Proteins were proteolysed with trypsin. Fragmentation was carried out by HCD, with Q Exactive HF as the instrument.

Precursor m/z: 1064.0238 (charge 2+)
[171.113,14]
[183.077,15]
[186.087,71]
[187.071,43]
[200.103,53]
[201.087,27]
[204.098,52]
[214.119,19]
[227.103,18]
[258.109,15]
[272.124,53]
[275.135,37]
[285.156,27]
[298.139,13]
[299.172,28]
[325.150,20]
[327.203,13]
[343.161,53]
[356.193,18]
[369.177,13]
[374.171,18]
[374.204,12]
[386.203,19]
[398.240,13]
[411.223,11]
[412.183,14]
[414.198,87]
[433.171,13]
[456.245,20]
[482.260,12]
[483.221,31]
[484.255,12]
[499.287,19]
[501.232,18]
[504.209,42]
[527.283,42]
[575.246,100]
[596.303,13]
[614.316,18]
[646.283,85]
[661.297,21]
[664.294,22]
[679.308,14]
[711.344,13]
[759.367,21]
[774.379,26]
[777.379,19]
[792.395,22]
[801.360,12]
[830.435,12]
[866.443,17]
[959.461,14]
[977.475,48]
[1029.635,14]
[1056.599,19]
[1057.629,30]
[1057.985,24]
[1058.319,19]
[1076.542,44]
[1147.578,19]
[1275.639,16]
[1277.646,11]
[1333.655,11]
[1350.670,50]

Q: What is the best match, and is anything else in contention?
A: AEAAAISYPEFFGTLGQVAQG
Match confidence: secure

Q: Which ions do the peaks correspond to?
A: 204.098 y2 +QG | 275.135 y3 +A | 374.204 y4 +V | 830.435 y9 | 1350.670 y13 | 201.087 b2 +AE | 272.124 b3 +A | 343.161 b4 +A | 414.198 b5 +A | 527.283 b6 +I | 614.316 b7 +S | 777.379 b8 +Y | 186.087 y2-H2O | 187.071 y2-NH3 | 258.109 y3-NH3 | 356.193 y4-H2O | 1333.655 y13-NH3 | 183.077 b2-H2O | 325.150 b4-H2O | 596.303 b7-H2O | 759.367 b8-H2O | 386.203 a5 | 499.287 a6 | 214.119 AAA internal | 285.156 GQV internal | 299.172 LGQ internal | 327.203 AAAI internal | 374.171 PEF internal | 398.240 LGQV internal | 679.308 PEFFGT internal

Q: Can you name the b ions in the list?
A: b2, b3, b4, b5, b6, b7 and b8.

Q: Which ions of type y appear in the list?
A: y2, y3, y4, y9 and y13.